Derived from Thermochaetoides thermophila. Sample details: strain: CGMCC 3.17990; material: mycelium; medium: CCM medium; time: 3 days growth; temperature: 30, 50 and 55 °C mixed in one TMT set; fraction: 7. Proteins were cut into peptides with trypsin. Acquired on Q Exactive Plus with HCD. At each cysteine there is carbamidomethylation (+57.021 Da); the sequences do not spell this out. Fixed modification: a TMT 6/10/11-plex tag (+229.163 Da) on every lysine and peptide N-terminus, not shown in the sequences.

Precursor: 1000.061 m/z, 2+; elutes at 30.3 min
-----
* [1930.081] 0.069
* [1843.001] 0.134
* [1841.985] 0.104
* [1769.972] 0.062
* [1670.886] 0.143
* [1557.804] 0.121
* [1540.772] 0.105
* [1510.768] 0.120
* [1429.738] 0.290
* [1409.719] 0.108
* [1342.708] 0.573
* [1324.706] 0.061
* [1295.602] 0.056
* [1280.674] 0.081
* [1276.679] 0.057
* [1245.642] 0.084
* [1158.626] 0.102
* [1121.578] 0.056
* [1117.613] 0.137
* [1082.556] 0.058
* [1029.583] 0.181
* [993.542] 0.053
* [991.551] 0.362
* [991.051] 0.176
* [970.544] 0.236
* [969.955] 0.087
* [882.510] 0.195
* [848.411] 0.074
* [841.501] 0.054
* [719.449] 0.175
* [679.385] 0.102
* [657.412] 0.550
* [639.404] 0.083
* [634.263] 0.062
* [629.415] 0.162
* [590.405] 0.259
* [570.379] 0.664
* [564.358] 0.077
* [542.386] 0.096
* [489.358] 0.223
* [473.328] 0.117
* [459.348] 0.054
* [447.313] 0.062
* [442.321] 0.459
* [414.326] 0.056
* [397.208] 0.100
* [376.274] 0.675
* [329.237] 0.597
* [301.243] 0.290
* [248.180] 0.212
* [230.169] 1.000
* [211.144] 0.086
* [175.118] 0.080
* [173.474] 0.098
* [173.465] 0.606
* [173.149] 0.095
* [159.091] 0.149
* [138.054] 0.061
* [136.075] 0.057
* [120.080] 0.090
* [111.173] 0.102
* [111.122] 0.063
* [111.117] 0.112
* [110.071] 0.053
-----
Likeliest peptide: VLQSPSEFYETLK (99%)
Elemental formula: C87[13C]8H149N17[15N]2O27 | Matched intensity: 73% | Bonds covered: 12 of 12 | Organism: Chaetomium thermophilum | Observed mass: 1998.107 Da | Order not shown by the fragments: none
Peak identities: immonium F 120.080, immonium Y 136.075, cleaved tag 230.169, a1 301.243, b1 329.237, y1 376.274, a2 414.326, b2 442.321, y2 489.358, a3 542.386, b3 570.379, y3 590.405, a4 629.415, b4-18 639.404, b4 657.412, y4 719.449, b6 841.501, y5 882.510, b7 970.544, prec-18^2 991.051, prec-17^2 991.551, y6 1029.583, b8 1117.613, y7 1158.626, y8 1245.642, b9 1280.674, y9-18 1324.706, y9 1342.708, b10 1409.719, y10 1429.738, b11 1510.768, y11-17 1540.772, y11 1557.804, y12 1670.886